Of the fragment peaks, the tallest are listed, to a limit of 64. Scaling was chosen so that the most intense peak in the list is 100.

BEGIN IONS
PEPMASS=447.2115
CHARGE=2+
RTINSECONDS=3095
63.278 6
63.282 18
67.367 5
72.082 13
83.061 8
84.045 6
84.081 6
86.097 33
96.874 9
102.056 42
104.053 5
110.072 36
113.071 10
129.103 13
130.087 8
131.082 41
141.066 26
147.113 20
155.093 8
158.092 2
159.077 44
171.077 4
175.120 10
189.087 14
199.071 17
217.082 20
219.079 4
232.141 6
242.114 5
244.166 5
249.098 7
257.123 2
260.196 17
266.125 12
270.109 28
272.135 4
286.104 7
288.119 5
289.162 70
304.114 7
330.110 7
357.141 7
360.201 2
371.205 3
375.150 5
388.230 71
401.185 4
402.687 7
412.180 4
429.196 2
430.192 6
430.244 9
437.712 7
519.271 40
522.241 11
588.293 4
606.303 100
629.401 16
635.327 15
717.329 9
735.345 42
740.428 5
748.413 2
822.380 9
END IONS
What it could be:
#1 ASESMVGGR (almost certain)
Molecular formula: C34H60N12O14S
Calculated mass: 892.4073 Da
Precursor mass error: +1.3 ppm
Intensity explained: 67%
Bond coverage: 8 of 8
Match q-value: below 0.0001
Residues the ladder does not order: none
What each peak is: 606.303 (y6) | 388.230 (y4) | 289.162 (y3) | 159.077 (b2) | 102.056 (imm(E)) | 735.345 (y7) | 131.082 (a2) | 519.271 (y5) | 270.109 (b3-H2O) | 141.066 (b2-H2O) | 217.082 (internal-SE) | 199.071 (internal-SE-H2O) | 189.087 (internal-SE-CO) | 72.082 (imm(V)) | 175.120 (y1) | 717.329 (y7-H2O) | 822.380 (y8) | 357.141 (b4-H2O) | 304.114 (internal-SES) | 286.104 (internal-SES-H2O) | 402.687 (y8-H2O²⁺) | 84.045 (imm(E-H2O)) | 232.141 (y2) | 375.150 (b4) | 104.053 (imm(M)) | 288.119 (b3) | 588.293 (y6-H2O) | 272.135 (y3-NH3) | 219.079 (internal-SM) | 371.205 (y4-NH3) | 158.092 (y1-NH3)
Apparently also in the isolation window: HQGAGAILK/2 at m/z 447.76, with 147.113 (y1) | 260.196 (y2) | 266.125 (b2) | 522.241 (b6) | 629.401 (y7) | 635.327 (b7) | 748.413 (b8)

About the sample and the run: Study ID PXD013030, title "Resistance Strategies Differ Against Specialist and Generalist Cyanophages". Sample conditions: organism: Synechococcus; treatment: cyanophage infection. The proteins were cleaved with trypsin. Fragmentation: HCD; instrument: Q Exactive.